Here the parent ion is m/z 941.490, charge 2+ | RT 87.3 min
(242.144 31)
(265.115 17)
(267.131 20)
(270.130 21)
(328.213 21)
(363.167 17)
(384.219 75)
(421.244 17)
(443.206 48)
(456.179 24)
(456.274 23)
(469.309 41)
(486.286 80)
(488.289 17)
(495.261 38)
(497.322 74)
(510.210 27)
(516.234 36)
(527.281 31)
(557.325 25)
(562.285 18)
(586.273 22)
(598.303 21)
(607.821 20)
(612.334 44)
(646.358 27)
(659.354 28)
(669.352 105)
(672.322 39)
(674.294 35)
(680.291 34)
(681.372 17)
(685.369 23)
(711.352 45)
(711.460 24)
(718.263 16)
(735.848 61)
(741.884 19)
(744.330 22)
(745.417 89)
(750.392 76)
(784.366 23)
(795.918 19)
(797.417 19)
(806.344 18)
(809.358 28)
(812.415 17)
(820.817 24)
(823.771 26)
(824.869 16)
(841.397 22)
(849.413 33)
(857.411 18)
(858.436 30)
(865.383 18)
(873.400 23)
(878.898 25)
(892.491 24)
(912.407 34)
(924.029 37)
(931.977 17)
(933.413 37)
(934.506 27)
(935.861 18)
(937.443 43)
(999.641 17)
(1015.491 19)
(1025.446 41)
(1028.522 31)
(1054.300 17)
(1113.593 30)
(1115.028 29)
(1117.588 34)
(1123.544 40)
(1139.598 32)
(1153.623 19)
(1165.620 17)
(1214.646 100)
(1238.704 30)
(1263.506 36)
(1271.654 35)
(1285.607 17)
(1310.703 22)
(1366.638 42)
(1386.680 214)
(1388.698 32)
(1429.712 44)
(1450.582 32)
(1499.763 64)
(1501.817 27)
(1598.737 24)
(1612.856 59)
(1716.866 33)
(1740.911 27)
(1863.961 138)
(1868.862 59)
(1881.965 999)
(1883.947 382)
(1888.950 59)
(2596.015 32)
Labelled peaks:
486.286,y4
557.325,y5
745.417,y7
892.491,y8
1117.588,y10
1214.646,y11
607.821,y11^2
1271.654,y12
384.219,b5
797.417,y15-H2O^2
Best hit: AAGALLNGPPQFSTAPEIK [high]
Modifications: none
Chemical formula: C85H136N22O26
Calculated mass: 1880.9996 Da
Explained intensity: 10%
Bond coverage: 8 of 18
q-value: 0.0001
Source protein: CCR4-NOT transcription complex subunit 3 (CNOT3, O75175)
Protein positions: 517-535
Residues whose order the peaks leave open: A1-L5, L6-N7, P10-Q11, S13-T14, P16-K19

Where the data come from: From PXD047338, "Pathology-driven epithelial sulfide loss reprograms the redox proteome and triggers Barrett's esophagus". Source organism: Homo sapiens. The sample: material: esophageal biopsy. Proteolysis: trypsin. Measurements were performed with timsTOF Pro 2 as the instrument.